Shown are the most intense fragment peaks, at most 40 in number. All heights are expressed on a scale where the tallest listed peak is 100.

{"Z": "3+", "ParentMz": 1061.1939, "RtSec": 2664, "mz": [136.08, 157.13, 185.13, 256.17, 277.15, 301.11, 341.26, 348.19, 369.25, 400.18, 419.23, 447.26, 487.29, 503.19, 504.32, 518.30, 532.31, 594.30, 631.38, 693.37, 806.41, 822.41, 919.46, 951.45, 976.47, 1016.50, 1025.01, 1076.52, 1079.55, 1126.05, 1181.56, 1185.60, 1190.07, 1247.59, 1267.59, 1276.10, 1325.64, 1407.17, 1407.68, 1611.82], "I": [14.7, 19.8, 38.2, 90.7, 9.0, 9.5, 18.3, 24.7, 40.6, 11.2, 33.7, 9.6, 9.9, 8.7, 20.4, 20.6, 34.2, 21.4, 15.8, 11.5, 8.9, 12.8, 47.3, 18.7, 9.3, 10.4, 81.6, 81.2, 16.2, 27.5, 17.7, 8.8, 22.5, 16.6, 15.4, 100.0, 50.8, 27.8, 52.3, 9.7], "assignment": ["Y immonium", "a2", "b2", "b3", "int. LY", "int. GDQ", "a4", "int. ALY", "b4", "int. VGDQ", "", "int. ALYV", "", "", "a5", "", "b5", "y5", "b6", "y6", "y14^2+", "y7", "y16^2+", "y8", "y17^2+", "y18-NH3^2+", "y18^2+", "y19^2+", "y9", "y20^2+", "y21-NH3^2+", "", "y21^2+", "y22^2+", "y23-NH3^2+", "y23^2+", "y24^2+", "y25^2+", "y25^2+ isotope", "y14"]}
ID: ALALYVGDQVCPNPEGFSQLKEEVSAFNR
Confidence in the match: 99%
Matched intensity: 93%
Cleavages seen: 18 of 28
Taxon: Akkermansia muciniphila
Observed mass: 3180.560 Da
Order not fixed by the main ion series: A1-L2, P14-E15, G16-L20, S25-R29

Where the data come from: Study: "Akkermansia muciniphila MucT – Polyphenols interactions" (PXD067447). Organism of origin: Akkermansia muciniphila ATCC BAA-835. Experimental condition: strain: MucT (ATCC BAA-835); material: cells; medium: basal medium; treatment: vehicle control; time: 21 h. Peptides were produced with trypsin as the protease. Precursors were fragmented using HCD; instrument: Orbitrap Exploris 480.